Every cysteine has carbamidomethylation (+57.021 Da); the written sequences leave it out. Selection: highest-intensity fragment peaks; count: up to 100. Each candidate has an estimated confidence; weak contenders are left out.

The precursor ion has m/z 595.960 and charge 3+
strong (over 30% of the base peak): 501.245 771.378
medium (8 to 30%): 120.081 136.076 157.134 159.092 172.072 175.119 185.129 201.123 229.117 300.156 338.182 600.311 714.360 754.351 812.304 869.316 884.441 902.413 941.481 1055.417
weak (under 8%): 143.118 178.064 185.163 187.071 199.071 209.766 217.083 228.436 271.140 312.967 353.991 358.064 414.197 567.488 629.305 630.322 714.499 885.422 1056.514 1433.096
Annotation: imm(Y) = 136.076; a2 = 157.134; int(GN) = 172.072; y1 = 175.119; b2 = 185.129; int(AD) = 187.071; int(DT-H2O) = 199.071; int(DL-CO) = 201.123; int(DT) = 217.083; int(DL) = 229.117; int(GNV) = 271.140; b3 = 300.156; y2 = 338.182; y3 = 501.245; y4 = 600.311; b6 = 629.305; y5 = 714.360; y6-NH3 = 754.351; y6 = 771.378; b9 = 902.413; y8 = 941.481; y9 = 1056.514
Best hit: LADLDTTDGLGNVYYR (firm)
Theoretical neutral mass: 1784.8581 Da | Intensity explained: 73% | Backbone bonds with an ion: 12 of 15 | Protein match: Nidogen-1 (Nid1, P08460) | Position in protein: 18-33 | Protein's organism: Rattus norvegicus | Precursor neutral mass: 1784.858 Da | Specificity: one end was not made by the enzyme | Order not fixed by the main ion series: L1-A2, L4-T6

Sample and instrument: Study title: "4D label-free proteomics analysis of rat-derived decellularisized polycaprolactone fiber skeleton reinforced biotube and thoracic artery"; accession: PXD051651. The sample was taken from Rattus norvegicus. Decellularized scaffolds trypsin-digested; peptides separated on EASY-nLC 1000 nano-UHPLC, NSI ionization, analysed label-free (4D) on Orbitrap Exploris 480. Digestion: trypsin. Fragmentation was done with HCD.